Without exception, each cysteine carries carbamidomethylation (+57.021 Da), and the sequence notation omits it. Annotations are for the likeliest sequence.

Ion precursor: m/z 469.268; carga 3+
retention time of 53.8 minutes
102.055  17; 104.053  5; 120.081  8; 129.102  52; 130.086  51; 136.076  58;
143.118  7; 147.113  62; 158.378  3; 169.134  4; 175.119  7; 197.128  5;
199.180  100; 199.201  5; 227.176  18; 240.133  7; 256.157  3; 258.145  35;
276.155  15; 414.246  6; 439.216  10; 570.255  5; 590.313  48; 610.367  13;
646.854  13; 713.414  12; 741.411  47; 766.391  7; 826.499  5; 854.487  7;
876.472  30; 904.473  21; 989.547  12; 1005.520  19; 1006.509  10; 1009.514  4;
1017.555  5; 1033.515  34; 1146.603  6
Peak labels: y1 +K at 147.113; y2 +E at 276.155; y3 +Y at 439.216; y4 +M at 570.255; y8 at 1009.514; y10++ +GL at 590.313; y11++ +L at 646.854; b2 +LL at 227.176; y1-H2O at 129.102; y1-NH3 at 130.086; y2-H2O at 258.145; y7-H2O at 904.473; a2 at 199.180; int PV-CO at 169.134; int PV at 197.128; int GLSR at 414.246; immonium E at 102.055; immonium M at 104.053; immonium Y at 136.076
What it could be:
1. LLGLSRPVMYEK | 99%
Mods: none
Monoisotopic mass: 1404.7799 Da
Explained intensity: 68%
Backbone bonds with an ion: 7 of 11
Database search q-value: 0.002
From protein: C-type lectin domain-containing protein (DPMN_100964, A0A9D4LK73)
Residues: 67-78
Organism: Dreissena polymorpha
Observed mass: 1404.782 Da
Residues whose order the peaks leave open: G3-L4, S5-V8

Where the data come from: Sample source (organism): Dreissena polymorpha. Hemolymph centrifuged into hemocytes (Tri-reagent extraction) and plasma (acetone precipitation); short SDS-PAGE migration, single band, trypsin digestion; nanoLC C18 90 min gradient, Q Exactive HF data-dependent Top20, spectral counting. Proteolysis was carried out with trypsin. Note that the instrument was Q Exactive HF.